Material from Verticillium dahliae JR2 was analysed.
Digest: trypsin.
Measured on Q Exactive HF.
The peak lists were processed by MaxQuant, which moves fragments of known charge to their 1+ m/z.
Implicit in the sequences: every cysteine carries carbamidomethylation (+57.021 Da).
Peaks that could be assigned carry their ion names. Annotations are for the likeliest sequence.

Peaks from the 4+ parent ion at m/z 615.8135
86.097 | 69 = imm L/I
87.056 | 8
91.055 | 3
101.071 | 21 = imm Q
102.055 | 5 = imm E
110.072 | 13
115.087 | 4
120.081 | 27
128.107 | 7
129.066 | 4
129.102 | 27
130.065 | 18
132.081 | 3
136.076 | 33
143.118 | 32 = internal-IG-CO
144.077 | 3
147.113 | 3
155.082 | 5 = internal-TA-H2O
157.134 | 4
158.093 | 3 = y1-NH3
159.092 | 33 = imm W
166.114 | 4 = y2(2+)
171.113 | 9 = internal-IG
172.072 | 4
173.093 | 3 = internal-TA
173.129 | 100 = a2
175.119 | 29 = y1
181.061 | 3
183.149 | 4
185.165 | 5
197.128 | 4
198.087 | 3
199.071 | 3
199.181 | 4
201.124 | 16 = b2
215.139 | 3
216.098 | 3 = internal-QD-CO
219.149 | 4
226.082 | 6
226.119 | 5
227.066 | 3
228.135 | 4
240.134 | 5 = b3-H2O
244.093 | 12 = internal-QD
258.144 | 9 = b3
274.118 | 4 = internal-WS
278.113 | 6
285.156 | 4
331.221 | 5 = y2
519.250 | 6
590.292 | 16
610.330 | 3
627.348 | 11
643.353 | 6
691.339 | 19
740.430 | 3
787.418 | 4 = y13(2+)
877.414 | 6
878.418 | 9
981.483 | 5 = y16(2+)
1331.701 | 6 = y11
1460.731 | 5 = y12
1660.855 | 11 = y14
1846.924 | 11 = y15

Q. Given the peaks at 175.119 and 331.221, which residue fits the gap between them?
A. The two peaks differ by 156.102; this matches arginine (R), residue mass 156.101.

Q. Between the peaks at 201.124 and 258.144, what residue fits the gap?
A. Observed 57.020, residue mass 57.021, matched to glycine (G).

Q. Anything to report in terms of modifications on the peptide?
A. None.

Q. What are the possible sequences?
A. SIGLQDWSLEKEEETALAERR - 0.99

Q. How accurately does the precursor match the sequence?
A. The m/z calculates to 615.8146, so the error is -1.8 ppm.